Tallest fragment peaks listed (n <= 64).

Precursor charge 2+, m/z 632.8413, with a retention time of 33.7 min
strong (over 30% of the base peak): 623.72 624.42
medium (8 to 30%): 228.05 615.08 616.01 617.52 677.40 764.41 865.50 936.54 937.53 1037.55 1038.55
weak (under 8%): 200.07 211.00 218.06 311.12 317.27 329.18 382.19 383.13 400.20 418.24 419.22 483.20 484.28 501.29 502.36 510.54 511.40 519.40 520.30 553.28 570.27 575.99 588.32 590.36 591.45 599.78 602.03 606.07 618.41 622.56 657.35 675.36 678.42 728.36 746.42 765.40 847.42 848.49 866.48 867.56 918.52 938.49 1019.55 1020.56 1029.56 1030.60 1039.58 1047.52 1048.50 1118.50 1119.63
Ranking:
1. NLTATSSATTVAK, probability 0.99
Calculated monoisotopic mass: 1263.6670 Da; Error: +0.8 ppm; Cleavages seen: 10 of 12; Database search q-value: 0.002; Neutral mass: 1263.668 Da; Specificity: one end was not made by the enzyme
Matched peaks:
- y2 +AK, 218.06
- y3 +V, 317.27
- y4 +T, 418.24
- y6 +AT, 590.36
- y7 +S, 677.40
- y8 +S, 764.41
- y9 +T, 865.50
- y10 +A, 936.54
- y11 +T, 1037.55
- b2 +NL, 228.05
- b3 +T, 329.18
- b4 +A, 400.20
- b6 +TS, 588.32
- b7 +S, 675.36
- b11, 1047.52
- b12 +A, 1118.50
- y11-NH3, 1020.56
- b3-H2O, 311.12
- b4-H2O, 382.19
- b5-NH3, 484.28
- b6-H2O, 570.27
- b7-H2O, 657.35
- b11-H2O, 1029.56
- parent-H2O++, 623.72
- y4 isotope, 419.22
- y6 isotope, 591.45
- y7 isotope, 678.42
- y8 isotope, 765.40
- y9 isotope, 866.48
- y10 isotope, 937.53
- y11 isotope, 1038.55
- b11 isotope, 1048.50
- b12 isotope, 1119.63

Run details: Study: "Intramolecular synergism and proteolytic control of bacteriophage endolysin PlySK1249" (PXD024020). Species listed for the study: Streptococcus agalactiae FSL S3-026 and Streptococcus dysgalactiae subsp. equisimilis SK1249. The study examines how the multidomain architecture of the Streptococcus dysgalactiae phage endolysin PlySK1249 (amidase, LysM binding and CHAP endopeptidase domains) contributes to lysis and how host cell wall proteases cleave it. LC-MS/MS was used for three purposes: peptidoglycan digests from the full enzyme and truncated constructs, gel bands of proteolysed endolysin, and size-exclusion fractions of a cell wall protein extract, to identify the proteases. The protease here was trypsin. Fragment m/z values are accurate only to about 0.5.